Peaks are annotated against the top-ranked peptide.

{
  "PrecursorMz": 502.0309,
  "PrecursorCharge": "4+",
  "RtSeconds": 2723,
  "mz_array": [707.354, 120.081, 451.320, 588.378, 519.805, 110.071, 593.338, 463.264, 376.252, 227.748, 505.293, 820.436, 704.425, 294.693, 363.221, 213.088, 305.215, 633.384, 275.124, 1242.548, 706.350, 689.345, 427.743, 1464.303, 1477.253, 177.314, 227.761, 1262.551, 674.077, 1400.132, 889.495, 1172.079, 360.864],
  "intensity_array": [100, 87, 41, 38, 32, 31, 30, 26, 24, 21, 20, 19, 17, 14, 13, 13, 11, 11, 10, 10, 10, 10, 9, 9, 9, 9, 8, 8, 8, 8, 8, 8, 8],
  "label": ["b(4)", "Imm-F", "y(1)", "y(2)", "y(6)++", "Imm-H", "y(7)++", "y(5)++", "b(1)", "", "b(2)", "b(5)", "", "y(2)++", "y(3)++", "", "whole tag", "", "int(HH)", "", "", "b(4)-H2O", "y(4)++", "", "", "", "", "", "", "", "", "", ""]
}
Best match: [TMTpro]-AESDLFLAEHHK[TMTpro] (0.99)
Modified residues: a TMTpro tag on the N-terminus and a TMTpro tag on K12; Formula: C78[13C]14H143N19[15N]4O26; Mass error: +1.0 ppm; Bond coverage: 10 of 11; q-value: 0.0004; From protein: Lipopolysaccharide-responsive and beige-like anchor protein (LRBA, P50851); Organism: Homo sapiens; Residues the ladder does not order: S3-D4

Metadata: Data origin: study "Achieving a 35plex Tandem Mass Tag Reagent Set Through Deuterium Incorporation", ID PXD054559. organism=Homo sapiens. Conditions of this sample: material: cells. Protease for the digest: trypsin. Fragmentation mode: HCD.